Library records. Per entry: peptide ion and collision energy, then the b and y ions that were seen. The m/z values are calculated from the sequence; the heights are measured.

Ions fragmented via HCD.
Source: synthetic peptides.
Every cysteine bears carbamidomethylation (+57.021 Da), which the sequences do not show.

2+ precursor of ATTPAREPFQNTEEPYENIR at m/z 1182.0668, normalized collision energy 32
175.119	449	y1
288.203	87	y2
402.246	391	y3
598.331	159	b6
727.373	319	b7
791.405	999	y6
920.447	333	y7
1045.500	217	y17++
1049.490	58	y8
1096.024	43	y18++
1099.553	58	b10
1146.548	43	y19++
1150.537	101	y9
1213.596	58	b11
1264.580	87	y10
1392.639	72	y11
1443.686	203	b13
1572.729	492	b14
1636.760	333	y13
1765.803	87	y14
1961.888	58	b17

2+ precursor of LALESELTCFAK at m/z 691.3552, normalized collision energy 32
147.113	60	y1
185.128	679	b2
218.150	80	y2
298.213	200	b3
365.218	100	y3
427.255	50	b4
525.249	230	y4
626.297	340	y5
643.330	20	b6
739.381	290	y6
868.423	220	y7
955.455	999	y8
1084.498	659	y9
1197.582	370	y10
1268.619	180	y11

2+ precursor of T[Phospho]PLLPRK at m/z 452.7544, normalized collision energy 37
147.113	40	y1
279.074	10	b2
303.214	30	y2
362.247	190	y6++
392.158	10	b3
400.267	589	y3
513.351	999	y4
626.435	599	y5
723.488	529	y6

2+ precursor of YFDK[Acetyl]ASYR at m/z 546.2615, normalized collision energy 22
175.119	30	y1
311.139	320	b2
338.182	60	y2
391.196	80	y6++
425.214	180	y3
426.166	80	b3
464.730	190	y7++
496.251	260	y4
596.271	80	b4
666.357	150	y5
667.309	60	b5
754.341	20	b6
781.384	999	y6
928.452	170	y7

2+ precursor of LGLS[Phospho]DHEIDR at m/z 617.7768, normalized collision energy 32
171.113	220	b2
175.119	769	y1
284.197	70	b3
290.146	220	y2
335.169	230	y5++
392.683	90	y6++
403.230	350	y3
476.182	100	y7++
532.273	609	y4
561.235	300	y9++
566.222	60	b5
669.331	999	y5
784.358	330	y6
832.324	40	b7
951.357	80	y7
1060.435	30	b9

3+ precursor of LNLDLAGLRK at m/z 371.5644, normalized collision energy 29
147.113	140	y1
228.134	579	b2
237.163	50	y4++
272.682	50	y5++
329.224	190	y6++
386.737	240	y7++
443.279	270	y8++
456.245	50	b4
473.319	869	y4
500.301	260	y9++
544.357	959	y5
657.441	609	y6
772.468	999	y7

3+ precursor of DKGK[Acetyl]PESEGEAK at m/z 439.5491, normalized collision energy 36
147.113	380	y1
218.150	819	y2
236.132	50	b4++
244.129	190	b2
284.658	50	b5++
301.151	90	b3
347.193	20	y3
404.214	559	y4
423.696	50	y8++
471.256	999	b4
533.257	250	y5
568.309	70	b5
620.289	569	y6
697.352	50	b6
749.331	140	y7
846.384	70	y8

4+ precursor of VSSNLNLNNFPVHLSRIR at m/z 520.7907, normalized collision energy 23
187.108	170	b2
326.538	60	y8+++
375.561	30	y9+++
388.183	40	b4
391.243	20	y6++
440.777	20	y7++
451.590	30	y11+++
489.304	999	y8++
501.267	80	b5
527.299	60	y13+++
562.838	220	y9++
564.993	50	y14+++
603.008	40	y15+++
615.310	140	b6
619.859	420	y10++
632.018	160	y16+++
661.029	160	y17+++
676.881	539	y11++
728.394	40	b7
733.423	230	y12++
790.444	240	y13++
842.437	10	b8
846.986	80	y14++
904.008	20	y15++
956.480	60	b9

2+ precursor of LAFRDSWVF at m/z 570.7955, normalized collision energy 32
166.086	450	y1
185.128	50	b2
265.155	100	y2
438.722	40	b7++
488.298	10	b4
603.325	30	b5
690.357	140	b6
809.394	20	y6
876.436	999	b7
956.462	130	y7
975.505	400	b8
1027.500	50	y8

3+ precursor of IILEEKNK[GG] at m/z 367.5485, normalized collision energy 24
227.175	869	b2
261.156	160	y1
340.259	30	b3
437.735	390	y6++
494.277	120	y7++
503.294	150	y3
632.336	919	y4
761.379	999	y5
874.463	220	y6

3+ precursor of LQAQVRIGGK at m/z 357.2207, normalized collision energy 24
147.113	20	y1
204.134	10	y2
242.150	100	b2
261.156	20	y3
315.208	20	y6++
374.240	20	y4
379.238	60	y7++
414.756	999	y8++
478.785	320	y9++
530.341	50	y5
629.409	100	y6
757.468	30	y7
828.505	10	y8